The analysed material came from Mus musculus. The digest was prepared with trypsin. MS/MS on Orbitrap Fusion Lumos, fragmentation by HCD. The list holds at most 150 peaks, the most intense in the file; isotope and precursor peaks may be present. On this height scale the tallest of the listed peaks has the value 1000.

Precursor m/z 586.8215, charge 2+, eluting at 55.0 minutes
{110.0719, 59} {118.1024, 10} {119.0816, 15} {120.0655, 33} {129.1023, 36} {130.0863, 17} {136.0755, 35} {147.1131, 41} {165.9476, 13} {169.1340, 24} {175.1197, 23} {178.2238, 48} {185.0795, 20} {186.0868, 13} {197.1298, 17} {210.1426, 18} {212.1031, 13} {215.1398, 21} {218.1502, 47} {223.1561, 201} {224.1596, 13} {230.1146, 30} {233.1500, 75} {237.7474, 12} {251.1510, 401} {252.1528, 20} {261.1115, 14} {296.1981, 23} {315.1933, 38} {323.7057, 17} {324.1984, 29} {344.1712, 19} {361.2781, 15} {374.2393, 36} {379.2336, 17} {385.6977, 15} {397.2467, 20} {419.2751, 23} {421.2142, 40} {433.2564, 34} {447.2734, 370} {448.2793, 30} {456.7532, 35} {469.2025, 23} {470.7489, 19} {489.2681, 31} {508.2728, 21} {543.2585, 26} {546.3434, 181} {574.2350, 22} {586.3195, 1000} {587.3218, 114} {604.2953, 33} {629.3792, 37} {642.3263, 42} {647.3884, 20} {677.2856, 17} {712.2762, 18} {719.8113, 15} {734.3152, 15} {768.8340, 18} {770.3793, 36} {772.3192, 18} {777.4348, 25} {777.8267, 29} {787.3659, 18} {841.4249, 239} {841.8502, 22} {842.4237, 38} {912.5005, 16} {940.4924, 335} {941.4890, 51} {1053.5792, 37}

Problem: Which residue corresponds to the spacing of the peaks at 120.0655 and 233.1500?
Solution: The spacing of 113.0845 matches leucine or isoleucine (L/I), whose residue mass is 113.0841.

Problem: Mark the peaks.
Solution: imm(H) at 110.07, y1 at 120.07, imm(Y) at 136.08, y2-H2O at 215.14, y2 at 233.15, b6^2 at 385.70, b7^2 at 421.21, b8^2 at 470.75, b4 at 543.26, b5 at 642.33, b6 at 770.38, b7 at 841.42, b7 M+1 at 842.42, a8 at 912.50, b8 at 940.49, b8 M+1 at 941.49, b9 at 1053.58

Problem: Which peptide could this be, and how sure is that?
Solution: YLEHVQAVIT
Confidence in the match: 99%